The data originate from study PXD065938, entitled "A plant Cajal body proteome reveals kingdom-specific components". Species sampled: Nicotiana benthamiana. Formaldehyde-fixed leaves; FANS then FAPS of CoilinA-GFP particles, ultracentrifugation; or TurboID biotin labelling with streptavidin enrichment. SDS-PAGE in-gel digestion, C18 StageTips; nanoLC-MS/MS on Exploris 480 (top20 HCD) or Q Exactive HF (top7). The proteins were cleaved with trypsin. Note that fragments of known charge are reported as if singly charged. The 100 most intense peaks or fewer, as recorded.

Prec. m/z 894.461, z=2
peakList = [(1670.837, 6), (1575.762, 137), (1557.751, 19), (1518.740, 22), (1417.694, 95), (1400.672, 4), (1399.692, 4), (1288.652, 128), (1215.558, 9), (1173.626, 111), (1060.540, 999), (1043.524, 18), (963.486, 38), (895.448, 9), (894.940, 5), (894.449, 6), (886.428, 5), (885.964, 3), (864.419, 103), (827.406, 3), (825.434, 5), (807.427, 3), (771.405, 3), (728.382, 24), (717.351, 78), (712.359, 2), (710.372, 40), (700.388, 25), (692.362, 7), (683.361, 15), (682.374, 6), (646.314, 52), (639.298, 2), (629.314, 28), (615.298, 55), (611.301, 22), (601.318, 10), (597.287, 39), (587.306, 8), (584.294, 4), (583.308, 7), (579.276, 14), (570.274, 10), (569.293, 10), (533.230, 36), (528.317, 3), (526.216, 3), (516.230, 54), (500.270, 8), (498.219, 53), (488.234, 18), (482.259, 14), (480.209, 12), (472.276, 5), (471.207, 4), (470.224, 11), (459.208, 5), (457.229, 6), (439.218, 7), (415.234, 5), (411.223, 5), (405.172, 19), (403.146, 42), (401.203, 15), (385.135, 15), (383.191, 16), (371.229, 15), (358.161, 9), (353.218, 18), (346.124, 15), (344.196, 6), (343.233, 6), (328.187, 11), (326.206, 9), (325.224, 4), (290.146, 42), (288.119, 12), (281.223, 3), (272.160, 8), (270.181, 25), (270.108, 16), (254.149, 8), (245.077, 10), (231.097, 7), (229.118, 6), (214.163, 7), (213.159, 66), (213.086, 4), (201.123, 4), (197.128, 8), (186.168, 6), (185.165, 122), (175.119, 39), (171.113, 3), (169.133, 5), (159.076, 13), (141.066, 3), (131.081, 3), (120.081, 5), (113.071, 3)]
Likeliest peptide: VLGTEDLPVFALQDDR
Probability: 99%
Formula: C79H126N20O27
Matched intensity: 87%
Assigned peaks: 120.081 -> Imm-F; 131.081 -> internal GT-CO; 141.066 -> internal GT-H2O; 159.076 -> internal GT; 169.133 -> internal PV-CO; 171.113 -> internal LG; 175.119 -> y1; 185.165 -> a2; 186.168 -> a2 13C; 197.128 -> internal PV; 201.123 -> internal DL-CO; 213.086 -> internal TE-H2O; 213.159 -> b2; 214.163 -> b2 13C; 229.118 -> internal DL; 231.097 -> internal TE; 245.077 -> internal ED; 254.149 -> internal LGT-H2O; 270.108 -> internal GTE-H2O; 270.181 -> b3; 272.160 -> internal LGT; 288.119 -> internal GTE; 290.146 -> y2; 343.233 -> a4; 344.196 -> internal PVF; 346.124 -> internal TED; 353.218 -> b4-H2O; 358.161 -> internal EDL; 371.229 -> b4; 401.203 -> internal LGTE; 403.146 -> internal GTED; 405.172 -> y3; 415.234 -> internal PVFA; 459.208 -> internal TEDL; 472.276 -> a5; 482.259 -> b5-H2O; 500.270 -> b5; 528.317 -> internal PVFAL; 533.230 -> y4; 587.306 -> a6; 597.287 -> b6-H2O; 615.298 -> b6; 646.314 -> y5; 700.388 -> a7; 710.372 -> b7-H2O; 717.351 -> y6; 728.382 -> b7; 807.427 -> b8-H2O; 825.434 -> b8; 864.419 -> y7; 963.486 -> y8; 1043.524 -> y9-NH3; 1060.540 -> y9; 1173.626 -> y10; 1288.652 -> y11; 1399.692 -> y12-H2O; 1400.672 -> y12-NH3; 1417.694 -> y12; 1518.740 -> y13; 1557.751 -> y14-H2O; 1575.762 -> y14; 1670.837 -> y15-H2O